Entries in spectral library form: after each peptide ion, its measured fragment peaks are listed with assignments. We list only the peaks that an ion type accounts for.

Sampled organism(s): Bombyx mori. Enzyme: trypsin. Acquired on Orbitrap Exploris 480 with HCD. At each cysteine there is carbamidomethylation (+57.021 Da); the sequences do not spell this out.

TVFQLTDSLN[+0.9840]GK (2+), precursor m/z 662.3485
147.114 : 27 (y1)
173.130 : 100 (a2)
201.125 : 43 (b2)
204.136 : 18 (y2)
242.153 : 7 (QL internal)
276.136 : 37 (FQ internal)
301.153 : 4 (y3-H2O)
319.163 : 31 (y3)
348.197 : 4 (b3)
417.201 : 4 (LTDS internal)
432.247 : 7 (y4)
519.281 : 14 (y5)
634.310 : 9 (y6)
717.342 : 7 (y7-H2O)
735.357 : 23 (y7)
830.427 : 5 (y8-H2O)
848.443 : 31 (y8)
958.484 : 4 (y9-H2O)
959.475 : 13 (y9-NH3)
1123.571 : 16 (y10)
Estimated confidence: 0.99